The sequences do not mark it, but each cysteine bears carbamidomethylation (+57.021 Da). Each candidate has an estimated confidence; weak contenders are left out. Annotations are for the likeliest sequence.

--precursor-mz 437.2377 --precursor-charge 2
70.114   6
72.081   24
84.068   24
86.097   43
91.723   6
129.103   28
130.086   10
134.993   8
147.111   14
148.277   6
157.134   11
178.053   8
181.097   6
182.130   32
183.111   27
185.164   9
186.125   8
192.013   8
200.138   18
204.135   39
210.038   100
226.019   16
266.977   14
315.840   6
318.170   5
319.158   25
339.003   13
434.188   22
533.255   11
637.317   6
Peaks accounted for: {"y1 +K": 147.11, "y2 +G": 204.14, "y3 +D": 319.16, "y4 +D": 434.19, "y5 +V": 533.26, "y1-H2O": 129.10, "y1-NH3": 130.09, "y2-H2O": 186.13, "a2": 200.14, "immonium V": 72.08, "immonium L/I": 86.10}
First choice: QVLVDDGK
Estimated confidence: almost certain, 99%
Modified residues: none
Elemental formula: C37H64N10O14
Monoisotopic mass: 872.4603 Da
Mass error: +0.6 ppm
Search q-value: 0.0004
Protein: Pyruvate kinase (pyk, A0A0H2UPJ3)
Neutral mass: 872.461 Da
Residues the ladder does not order: Q1-L3

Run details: Species sampled: Streptococcus pneumoniae TIGR4. Sample details: strain: TIGR4; material: purified 70S ribosome; extract: in-gel trypsin digest, three gel slices. The digesting enzyme was trypsin. The instrument was Q Exactive HF.